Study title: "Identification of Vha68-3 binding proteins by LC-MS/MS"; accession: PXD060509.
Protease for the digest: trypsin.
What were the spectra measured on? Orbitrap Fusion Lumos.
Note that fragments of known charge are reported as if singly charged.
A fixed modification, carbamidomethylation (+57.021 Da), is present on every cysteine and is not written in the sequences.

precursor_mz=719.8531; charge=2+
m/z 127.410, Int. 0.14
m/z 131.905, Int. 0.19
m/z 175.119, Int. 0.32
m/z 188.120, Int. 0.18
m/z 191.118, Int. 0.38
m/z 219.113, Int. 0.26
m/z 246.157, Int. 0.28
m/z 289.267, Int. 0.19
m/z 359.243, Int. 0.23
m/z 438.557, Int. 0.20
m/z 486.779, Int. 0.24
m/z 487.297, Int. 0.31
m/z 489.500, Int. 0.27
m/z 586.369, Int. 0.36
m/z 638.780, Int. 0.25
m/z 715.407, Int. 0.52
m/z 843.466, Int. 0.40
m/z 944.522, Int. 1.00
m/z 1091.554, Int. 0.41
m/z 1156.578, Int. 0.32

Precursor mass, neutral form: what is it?
The neutral mass is 1437.692 Da, from (m/z − 1.00728) × 2.

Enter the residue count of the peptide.
Residues: 12.

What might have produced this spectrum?
FAEM(ox)TQEVQIAR [very strong]

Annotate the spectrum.
y1 175.119, y2 246.157, y3 359.243, y4 487.297, y5 586.369, y6 715.407, y7 843.466, y8 944.522, y9 1091.554, b2 219.113, a2 191.118

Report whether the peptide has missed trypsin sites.
No, none.

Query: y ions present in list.
y1, y2, y3, y4, y5, y6, y7, y8 and y9.

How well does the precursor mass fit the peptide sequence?
The computed m/z is 719.8534; the error is therefore -0.4 ppm.

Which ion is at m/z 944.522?
m/z 944.522, ion y8, the last 8 residues (TQEVQIAR), charge 1+.